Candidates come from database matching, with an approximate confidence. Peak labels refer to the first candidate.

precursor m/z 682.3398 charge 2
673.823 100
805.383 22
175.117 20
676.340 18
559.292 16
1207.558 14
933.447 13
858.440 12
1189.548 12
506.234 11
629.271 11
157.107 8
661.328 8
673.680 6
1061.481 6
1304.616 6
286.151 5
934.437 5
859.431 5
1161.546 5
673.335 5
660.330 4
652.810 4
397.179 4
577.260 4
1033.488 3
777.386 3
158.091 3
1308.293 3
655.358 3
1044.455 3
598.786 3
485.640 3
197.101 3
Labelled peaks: {"175.12": "y1", "559.29": "y4", "858.44": "y7", "1207.56": "y10", "506.23": "b4", "676.34": "b6", "805.38": "b7", "933.45": "b8", "1061.48": "b9", "1189.55": "b10", "157.11": "y1-18", "158.09": "y1-17", "286.15": "y2-17", "197.10": "b2-17", "1044.46": "b9-17", "777.39": "a7", "673.34": "prec-18^2+", "673.82": "prec-17^2+"}
Possible sequences:
1. RGYEAVEQQQR - high, 99%
Modifications: none; Formula: C56H90N20O20; Calculated monoisotopic mass: 1362.6640 Da; Mass error: +0.7 ppm; Matched intensity: 78%; Backbone bonds with an ion: 7 of 10; Protein: Vitellogenin-1 (vit-1, P55155); Residues: 1558-1568; Order taken from the database: G2-E4, A5-V6

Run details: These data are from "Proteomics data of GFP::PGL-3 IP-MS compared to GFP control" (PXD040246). Sample: Caenorhabditis elegans. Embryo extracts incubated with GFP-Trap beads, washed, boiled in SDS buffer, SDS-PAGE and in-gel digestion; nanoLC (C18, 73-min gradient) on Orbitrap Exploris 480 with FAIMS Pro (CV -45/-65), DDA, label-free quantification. Sample details: material: embryos; treatment: heat stress (26 °C); extract: GFP-Trap immunoprecipitation. The proteins underwent trypsin digestion. The measurements used Orbitrap Exploris 480 as the mass spectrometer and HCD for fragmentation.